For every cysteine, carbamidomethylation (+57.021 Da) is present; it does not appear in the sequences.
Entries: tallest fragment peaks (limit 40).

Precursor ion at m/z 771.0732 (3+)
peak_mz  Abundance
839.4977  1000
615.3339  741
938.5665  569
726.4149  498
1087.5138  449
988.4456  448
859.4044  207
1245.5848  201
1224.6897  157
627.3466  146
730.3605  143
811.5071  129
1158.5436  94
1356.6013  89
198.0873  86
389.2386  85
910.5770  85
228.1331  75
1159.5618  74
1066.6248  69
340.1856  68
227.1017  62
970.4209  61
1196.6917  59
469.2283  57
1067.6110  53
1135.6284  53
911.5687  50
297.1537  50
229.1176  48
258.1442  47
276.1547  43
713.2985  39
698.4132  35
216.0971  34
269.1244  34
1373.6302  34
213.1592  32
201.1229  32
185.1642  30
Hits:
#1 LRDIEVLVQSAVEEDPELEK, secure
Elemental formula: C100H167N25O37
Monoisotopic mass: 2310.1955 Da
Precursor mass error: +1.0 ppm
Matched intensity: 91%
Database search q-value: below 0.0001
Source protein: EB1 C-terminal domain-containing protein (SMACR_06655, A0A8S8ZU95)
Position in protein: 149-168
Explained peaks:
276.1547,y2
389.2386,y3
615.3339,y5
730.3605,y6
859.4044,y7
988.4456,y8
1087.5138,y9
1158.5436,y10
1245.5848,y11
1373.6302,y12
627.3466,b5
726.4149,b6
839.4977,b7
938.5665,b8
1066.6248,b9
1224.6897,b11
258.1442,y2-H2O
811.5071,a7
910.5770,a8
1196.6917,a11
185.1642,VL-CO internal
198.0873,QS-H2O internal
201.1229,DI-CO internal
213.1592,VL internal
216.0971,QS internal
227.1017,PE internal
228.1331,VQ internal
229.1176,DI internal
340.1856,PEL internal
469.2283,PELE internal

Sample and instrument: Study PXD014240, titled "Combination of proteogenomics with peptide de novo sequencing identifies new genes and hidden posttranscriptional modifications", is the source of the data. The sample was sourced from Sordaria macrospora. Sample conditions: strain: R19027 (wild type); genotype: wild type; genome: PRJNA391581; material: mycelium; time: 7 days; medium: BMM liquid medium; method: trypsin digestion, pH 8. Proteolytic enzyme: trypsin.